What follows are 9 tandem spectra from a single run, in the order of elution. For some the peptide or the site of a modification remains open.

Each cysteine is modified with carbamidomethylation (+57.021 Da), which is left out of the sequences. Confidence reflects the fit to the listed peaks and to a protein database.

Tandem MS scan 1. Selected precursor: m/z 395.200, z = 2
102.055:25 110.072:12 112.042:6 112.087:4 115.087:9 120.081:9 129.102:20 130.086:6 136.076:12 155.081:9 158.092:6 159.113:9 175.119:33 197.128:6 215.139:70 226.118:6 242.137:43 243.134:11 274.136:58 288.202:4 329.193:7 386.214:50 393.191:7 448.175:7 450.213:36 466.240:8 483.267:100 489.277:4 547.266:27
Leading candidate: LEPGAM(+15.99)R (70%)
Observed mass: 788.385 Da
Peaks accounted for: 102.055 is Imm-E; 112.087 is Imm-R-NH3; 155.081 is PG internal; 158.092 is y1-NH3; 175.119 is y1; 215.139 is a2; 226.118 is PGA internal; 242.137 is y5-CH4SO^2+; 243.134 is b2; 274.136 is y5^2+; 329.193 is y3-CH4SO; 386.214 is y4-CH4SO; 393.191 is y3; 450.213 is y4; 483.267 is y5-CH4SO; 547.266 is y5

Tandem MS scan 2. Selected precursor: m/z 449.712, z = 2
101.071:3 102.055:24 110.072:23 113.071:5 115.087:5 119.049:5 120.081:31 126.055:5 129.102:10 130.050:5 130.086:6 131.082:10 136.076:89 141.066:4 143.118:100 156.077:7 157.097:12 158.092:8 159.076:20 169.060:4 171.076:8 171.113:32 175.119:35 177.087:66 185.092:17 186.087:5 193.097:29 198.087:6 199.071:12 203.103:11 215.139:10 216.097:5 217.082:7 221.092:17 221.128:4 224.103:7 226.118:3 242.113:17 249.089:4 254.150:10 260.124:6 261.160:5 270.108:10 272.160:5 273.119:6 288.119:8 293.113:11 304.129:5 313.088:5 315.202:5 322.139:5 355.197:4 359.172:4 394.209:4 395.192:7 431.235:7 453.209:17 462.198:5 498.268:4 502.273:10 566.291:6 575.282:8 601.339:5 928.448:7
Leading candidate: none found
Observed mass: 897.409 Da

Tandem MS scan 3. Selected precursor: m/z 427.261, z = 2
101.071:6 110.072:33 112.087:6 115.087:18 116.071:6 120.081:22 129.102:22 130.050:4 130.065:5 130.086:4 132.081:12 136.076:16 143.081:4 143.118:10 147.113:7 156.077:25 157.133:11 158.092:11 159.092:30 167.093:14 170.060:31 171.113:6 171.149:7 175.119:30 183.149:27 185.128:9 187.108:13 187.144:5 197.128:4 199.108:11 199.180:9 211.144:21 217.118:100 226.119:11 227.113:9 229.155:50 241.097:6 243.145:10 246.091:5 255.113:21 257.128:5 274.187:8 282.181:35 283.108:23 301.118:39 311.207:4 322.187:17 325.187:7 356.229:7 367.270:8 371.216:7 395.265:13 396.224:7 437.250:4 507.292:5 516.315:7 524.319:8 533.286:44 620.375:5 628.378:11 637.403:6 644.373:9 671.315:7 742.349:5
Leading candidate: no reliable match
Observed mass: 852.507 Da

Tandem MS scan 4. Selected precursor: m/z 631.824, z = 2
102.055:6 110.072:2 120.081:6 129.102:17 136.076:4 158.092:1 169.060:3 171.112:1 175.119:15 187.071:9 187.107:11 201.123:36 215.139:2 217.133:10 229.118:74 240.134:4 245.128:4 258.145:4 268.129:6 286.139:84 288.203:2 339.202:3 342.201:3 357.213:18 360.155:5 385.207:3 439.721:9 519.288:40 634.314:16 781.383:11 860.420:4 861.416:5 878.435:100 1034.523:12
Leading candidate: none found
Observed mass: 1261.633 Da

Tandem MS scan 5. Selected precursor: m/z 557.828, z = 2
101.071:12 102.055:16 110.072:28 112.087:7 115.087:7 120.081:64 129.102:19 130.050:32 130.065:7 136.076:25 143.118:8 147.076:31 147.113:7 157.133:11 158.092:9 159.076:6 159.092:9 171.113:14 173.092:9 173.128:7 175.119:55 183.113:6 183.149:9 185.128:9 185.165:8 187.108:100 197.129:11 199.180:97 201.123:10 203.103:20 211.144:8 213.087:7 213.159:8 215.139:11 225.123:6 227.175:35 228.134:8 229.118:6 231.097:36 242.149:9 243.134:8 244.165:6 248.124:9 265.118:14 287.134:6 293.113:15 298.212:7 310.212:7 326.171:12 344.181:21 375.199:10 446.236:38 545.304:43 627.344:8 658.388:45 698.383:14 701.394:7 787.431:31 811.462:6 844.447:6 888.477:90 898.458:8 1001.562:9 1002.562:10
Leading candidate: LLTELVAAER (99%)
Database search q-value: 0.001
Observed mass: 1113.641 Da
Order taken from the database: A8-E9
Peaks accounted for: 102.055 is Imm-E; 112.087 is Imm-R-NH3; 158.092 is y1-NH3; 175.119 is y1; 199.180 is a2; 227.175 is b2; 242.149 is VAA internal; 287.134 is y2-NH3; 310.212 is b3-H2O; 326.171 is LTE-H2O internal; 344.181 is LTE internal; 375.199 is y3; 446.236 is y4; 545.304 is y5; 658.388 is y6; 787.431 is y7; 888.477 is y8; 1001.562 is y9; 1002.562 is y9 isotope

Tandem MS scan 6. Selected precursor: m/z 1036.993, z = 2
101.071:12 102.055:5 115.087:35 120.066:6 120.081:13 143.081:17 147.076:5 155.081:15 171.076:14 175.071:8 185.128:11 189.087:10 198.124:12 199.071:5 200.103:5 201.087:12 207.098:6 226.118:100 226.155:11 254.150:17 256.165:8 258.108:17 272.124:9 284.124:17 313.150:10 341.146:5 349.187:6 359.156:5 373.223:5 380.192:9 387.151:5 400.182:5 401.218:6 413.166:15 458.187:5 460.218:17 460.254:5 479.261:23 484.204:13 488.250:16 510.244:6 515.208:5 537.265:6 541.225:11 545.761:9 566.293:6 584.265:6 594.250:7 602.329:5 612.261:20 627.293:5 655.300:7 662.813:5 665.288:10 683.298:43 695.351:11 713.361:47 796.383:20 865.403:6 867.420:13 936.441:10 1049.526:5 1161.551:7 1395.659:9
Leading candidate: none found
Observed mass: 2071.971 Da

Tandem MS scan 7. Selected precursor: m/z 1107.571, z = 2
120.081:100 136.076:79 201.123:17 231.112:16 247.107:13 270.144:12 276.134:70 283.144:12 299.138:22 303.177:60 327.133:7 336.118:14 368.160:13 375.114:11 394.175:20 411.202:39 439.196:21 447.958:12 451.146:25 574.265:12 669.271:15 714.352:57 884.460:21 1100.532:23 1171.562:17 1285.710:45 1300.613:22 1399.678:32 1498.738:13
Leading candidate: VSSLSLEVVEASEGLPQADQR (90%)
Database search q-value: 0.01
Observed mass: 2213.127 Da
Order taken from the database: V1-E7, S12-E13, G14-L15, P16-D19, Q20-R21
Peaks accounted for: 303.177 is y2; 714.352 is y6; 884.460 is y8; 1100.532 is y10; 1171.562 is y11; 1300.613 is y12; 1399.678 is y13; 1498.738 is y14

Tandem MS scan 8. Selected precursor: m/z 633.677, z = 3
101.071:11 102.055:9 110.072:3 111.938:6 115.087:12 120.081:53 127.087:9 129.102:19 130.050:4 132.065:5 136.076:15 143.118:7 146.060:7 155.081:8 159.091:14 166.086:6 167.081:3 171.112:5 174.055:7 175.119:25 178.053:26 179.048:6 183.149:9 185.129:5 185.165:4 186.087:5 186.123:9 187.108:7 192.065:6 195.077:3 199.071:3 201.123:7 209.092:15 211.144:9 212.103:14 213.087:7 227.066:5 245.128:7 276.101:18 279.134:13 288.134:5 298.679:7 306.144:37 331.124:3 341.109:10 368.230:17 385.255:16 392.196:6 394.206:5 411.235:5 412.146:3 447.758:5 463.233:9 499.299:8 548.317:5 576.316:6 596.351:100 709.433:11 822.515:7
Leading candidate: EDNAGKPFFALIPNPLR (90%)
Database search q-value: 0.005
Observed mass: 1898.009 Da
Order taken from the database: E1-A10, P15-L16
Peaks accounted for: 102.055 is a1; 120.081 is Imm-F; 175.119 is y1; 183.149 is IP-CO internal; 185.129 is AL internal; 186.087 is NA internal; 186.123 is GK internal; 211.144 is IP internal; 212.103 is PN internal; 227.066 is b2-H2O; 245.128 is PF internal; 298.679 is y5^2+; 331.124 is a3; 341.109 is b3-H2O; 368.230 is y3-NH3; 385.255 is y3; 392.196 is PFF internal; 412.146 is b4-H2O; 463.233 is PFFA internal; 499.299 is y4; 576.316 is PFFAL internal; 596.351 is y5; 709.433 is y6; 822.515 is y7

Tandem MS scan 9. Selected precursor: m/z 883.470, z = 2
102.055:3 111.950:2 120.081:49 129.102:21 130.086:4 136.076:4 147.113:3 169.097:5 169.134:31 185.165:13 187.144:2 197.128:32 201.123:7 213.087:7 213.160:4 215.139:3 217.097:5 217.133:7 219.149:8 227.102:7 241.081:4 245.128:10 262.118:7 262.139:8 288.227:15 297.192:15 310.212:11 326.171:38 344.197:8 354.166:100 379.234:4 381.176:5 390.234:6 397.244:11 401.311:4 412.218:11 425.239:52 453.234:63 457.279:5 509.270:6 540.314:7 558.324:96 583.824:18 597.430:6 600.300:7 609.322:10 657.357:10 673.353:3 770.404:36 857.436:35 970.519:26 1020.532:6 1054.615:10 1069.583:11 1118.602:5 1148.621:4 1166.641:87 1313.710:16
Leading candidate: unassigned
Observed mass: 1764.925 Da

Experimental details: The origin of the sample is Synechococcus elongatus PCC 7942 = FACHB-805. The sample: strain: PCC 7942; material: isolated thylakoid membranes; genotype: wild type; medium: BG11; treatment: growth light (40 µmol photons m-2 s-1); time: 14 days. Cleavage enzyme: trypsin. The spectra were recorded on Q Exactive.